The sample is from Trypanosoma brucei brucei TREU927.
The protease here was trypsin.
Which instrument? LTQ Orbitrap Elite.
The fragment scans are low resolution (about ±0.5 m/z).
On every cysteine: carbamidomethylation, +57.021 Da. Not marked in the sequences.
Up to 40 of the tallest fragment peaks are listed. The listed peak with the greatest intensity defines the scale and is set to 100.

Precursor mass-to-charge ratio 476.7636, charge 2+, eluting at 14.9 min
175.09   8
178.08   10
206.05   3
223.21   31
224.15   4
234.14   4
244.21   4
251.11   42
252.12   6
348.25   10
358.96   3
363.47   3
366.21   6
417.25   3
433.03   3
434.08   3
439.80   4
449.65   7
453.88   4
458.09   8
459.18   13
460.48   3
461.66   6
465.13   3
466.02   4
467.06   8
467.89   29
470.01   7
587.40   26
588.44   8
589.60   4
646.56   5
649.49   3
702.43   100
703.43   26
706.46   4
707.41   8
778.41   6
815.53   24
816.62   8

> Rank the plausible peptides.
HLDGLLER - almost certain, 99%

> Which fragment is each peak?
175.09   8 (y1+)
178.08   10 (unknown)
206.05   3 (unknown)
223.21   31 (a2+)
224.15   4 (unknown)
234.14   4 (unknown)
244.21   4 (unknown)
251.11   42 (b2+)
252.12   6 (unknown)
348.25   10 (b3-H2O+)
358.96   3 (unknown)
363.47   3 (unknown)
366.21   6 (b3+)
417.25   3 (y3+)
433.03   3 (unknown)
434.08   3 (unknown)
439.80   4 (unknown)
449.65   7 (unknown)
453.88   4 (unknown)
458.09   8 (unknown)
459.18   13 (unknown)
460.48   3 (unknown)
461.66   6 (unknown)
465.13   3 (unknown)
466.02   4 (unknown)
467.06   8 (unknown)
467.89   29 (precursor-H2O++)
470.01   7 (unknown)
587.40   26 (y5+)
588.44   8 (y5+ isotope)
589.60   4 (unknown)
646.56   5 (unknown)
649.49   3 (b6+)
702.43   100 (y6+)
703.43   26 (y6+ isotope)
706.46   4 (unknown)
707.41   8 (unknown)
778.41   6 (b7+)
815.53   24 (y7+)
816.62   8 (y7+ isotope)